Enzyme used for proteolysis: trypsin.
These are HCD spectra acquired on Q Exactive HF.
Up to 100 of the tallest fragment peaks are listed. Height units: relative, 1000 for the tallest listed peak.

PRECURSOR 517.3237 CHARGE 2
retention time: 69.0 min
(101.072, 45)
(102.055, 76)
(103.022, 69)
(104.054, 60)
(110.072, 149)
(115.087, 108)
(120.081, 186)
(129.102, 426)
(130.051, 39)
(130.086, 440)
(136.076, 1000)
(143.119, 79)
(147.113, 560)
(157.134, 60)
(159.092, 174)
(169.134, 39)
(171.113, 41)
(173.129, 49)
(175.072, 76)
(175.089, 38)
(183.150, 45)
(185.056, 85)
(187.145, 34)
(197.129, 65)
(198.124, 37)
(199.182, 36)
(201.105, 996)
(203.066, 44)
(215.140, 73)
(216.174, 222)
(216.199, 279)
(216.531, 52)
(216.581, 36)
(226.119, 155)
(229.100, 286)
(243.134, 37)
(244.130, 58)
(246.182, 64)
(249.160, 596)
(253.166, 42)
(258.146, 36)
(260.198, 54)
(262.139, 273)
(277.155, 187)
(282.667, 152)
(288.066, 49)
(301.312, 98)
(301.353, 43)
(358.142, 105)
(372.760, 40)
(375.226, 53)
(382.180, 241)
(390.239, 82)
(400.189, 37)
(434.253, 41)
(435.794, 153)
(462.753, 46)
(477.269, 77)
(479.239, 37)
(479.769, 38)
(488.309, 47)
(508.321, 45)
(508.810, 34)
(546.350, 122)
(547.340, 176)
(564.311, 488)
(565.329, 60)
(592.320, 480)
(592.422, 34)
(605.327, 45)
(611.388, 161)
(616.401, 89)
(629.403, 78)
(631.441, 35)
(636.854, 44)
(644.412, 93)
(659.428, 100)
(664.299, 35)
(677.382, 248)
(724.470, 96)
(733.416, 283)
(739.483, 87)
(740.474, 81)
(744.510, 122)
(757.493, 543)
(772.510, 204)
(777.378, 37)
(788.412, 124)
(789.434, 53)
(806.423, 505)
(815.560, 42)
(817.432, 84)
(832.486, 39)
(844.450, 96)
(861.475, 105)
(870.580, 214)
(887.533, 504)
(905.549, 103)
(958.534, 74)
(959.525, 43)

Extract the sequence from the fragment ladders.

Charge 2+ and m/z 517.3237 put the neutral mass of the precursor at 1032.633 Da.

y series from the C-terminal end, starting value H2O + H+ (19.018):
y1 147.113: +128.095 = K
y2 262.139: +115.026 = D
y3 375.226: +113.087 = L/I
y4 488.309: +113.083 = L/I
y5 644.412: +156.103 = R
y6 757.493: +113.081 = L/I
y7 870.580: +113.087 = L/I
MH+ - last y ion: 163.06 = Y

b ions: N-terminus first, starting mass one proton (1.007):
b2 277.155: +276.148 = a gap that could be L/I + Y
b3 390.239: +113.084 = L/I
b5 659.428: +269.189 = a gap that could be L/I + R
b6 772.510: +113.082 = L/I
b7 887.533: +115.023 = D
End of the b ladder to MH+ - H2O: 128.10 = K

Sequence matched: YLLRLLDK (theoretical mass 1032.633 Da). The mass differences alone cannot distinguish L from I.

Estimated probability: 0.99
Ion assignments: 129.102 -> y1-18, 130.086 -> y1-17, 136.076 -> imm(Y), 147.113 -> y1, 244.130 -> y2-18, 249.160 -> a2, 262.139 -> y2, 277.155 -> b2, 375.226 -> y3, 390.239 -> b3, 435.794 -> y7^2, 488.309 -> y4, 508.321 -> precursor-18^2, 508.810 -> precursor-17^2, 644.412 -> y5, 659.428 -> b5, 739.483 -> y6-18, 740.474 -> y6-17, 744.510 -> a6, 757.493 -> y6, 772.510 -> b6, 870.580 -> y7, 887.533 -> b7